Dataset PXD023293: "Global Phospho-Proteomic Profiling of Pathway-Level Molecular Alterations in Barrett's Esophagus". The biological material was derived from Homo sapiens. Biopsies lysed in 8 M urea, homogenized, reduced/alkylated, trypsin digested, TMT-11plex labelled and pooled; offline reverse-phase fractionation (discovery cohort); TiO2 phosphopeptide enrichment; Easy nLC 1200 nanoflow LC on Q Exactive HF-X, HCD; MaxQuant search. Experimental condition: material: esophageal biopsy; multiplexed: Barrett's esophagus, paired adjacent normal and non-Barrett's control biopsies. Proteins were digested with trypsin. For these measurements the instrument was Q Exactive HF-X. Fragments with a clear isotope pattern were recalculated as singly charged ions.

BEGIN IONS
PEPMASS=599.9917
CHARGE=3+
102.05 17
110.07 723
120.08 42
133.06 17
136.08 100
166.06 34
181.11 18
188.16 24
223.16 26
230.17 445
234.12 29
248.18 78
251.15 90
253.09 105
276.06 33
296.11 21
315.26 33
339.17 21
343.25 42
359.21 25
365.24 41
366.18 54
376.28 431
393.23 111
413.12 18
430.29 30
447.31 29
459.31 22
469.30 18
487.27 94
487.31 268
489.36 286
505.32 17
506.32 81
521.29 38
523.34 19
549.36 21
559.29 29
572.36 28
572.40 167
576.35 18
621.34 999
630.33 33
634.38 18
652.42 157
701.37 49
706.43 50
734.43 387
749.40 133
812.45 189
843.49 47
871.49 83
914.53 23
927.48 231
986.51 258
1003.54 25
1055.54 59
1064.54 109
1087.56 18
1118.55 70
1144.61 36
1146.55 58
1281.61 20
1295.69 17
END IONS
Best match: (tmt)-YLDLHDC(cam)YLK(tmt) 99%
Mods: a TMT 6/10/11-plex tag on the N-terminus, carbamidomethylation on C7 and a TMT 6/10/11-plex tag on K10
Molecular formula: C77[13C]8H130N16[15N]2O22S
Monoisotopic mass: 1796.9537 Da
Protein: Splicing factor 3A subunit 3 (SF3A3, Q12874)
Taxon: Homo sapiens
Residues whose order the peaks leave open: none
Interpreted peaks:
Imm-H	110.07
Imm-Y	136.08
internal LH-CO	223.16
intact tag	230.17
internal LH	251.15
internal HD	253.09
internal DC(cam)	276.06
a1	365.24
internal DLH	366.18
y1	376.28
b1	393.23
internal HDC(cam)	413.12
y2	489.36
b2	506.32
b3	621.34
y3	652.42
a4	706.43
b4	734.43
y4	812.45
a5	843.49
b5	871.49
y5	927.48
b6	986.51
y6	1064.54
a7	1118.55
b7	1146.55